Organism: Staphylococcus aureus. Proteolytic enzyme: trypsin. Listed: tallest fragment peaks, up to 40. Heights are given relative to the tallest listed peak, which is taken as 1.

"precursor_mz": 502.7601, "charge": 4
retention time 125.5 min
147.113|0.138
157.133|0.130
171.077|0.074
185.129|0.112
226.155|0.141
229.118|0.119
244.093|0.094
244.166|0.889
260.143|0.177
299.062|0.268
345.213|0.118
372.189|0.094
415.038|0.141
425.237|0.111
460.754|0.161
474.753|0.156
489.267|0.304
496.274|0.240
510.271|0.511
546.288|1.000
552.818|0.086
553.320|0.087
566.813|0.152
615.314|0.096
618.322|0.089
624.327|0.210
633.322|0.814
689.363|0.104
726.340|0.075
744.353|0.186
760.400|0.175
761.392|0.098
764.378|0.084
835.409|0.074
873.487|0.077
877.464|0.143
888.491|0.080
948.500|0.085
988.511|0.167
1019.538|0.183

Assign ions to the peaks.
147.113 -> y1 +K, 244.166 -> y2 +P, 345.213 -> y3 +T, 489.267 -> y5 +GS, 546.288 -> y6 +G, 633.322 -> y7 +S, 260.143 -> b2 +MK, 764.378 -> b7, 877.464 -> b8 +I, 948.500 -> b9 +A, 474.753 -> b9++, 1019.538 -> b10 +A, 510.271 -> b10++, 566.813 -> b11++ +L, 624.327 -> b12++ +D, 226.155 -> y2-H2O, 615.314 -> y7-H2O, 744.353 -> y8-NH3, 372.189 -> y8-H2O++, 157.133 -> internal IA-CO, 185.129 -> internal IA, 229.118 -> internal LD, 244.093 -> internal DQ

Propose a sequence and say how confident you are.
1) MKN[Deamidated]GKGFIAALDQSGGSTPK: 0.90

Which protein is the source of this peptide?
Fructose-bisphosphate aldolase class 1 (fda, P67472), residues 9 to 28.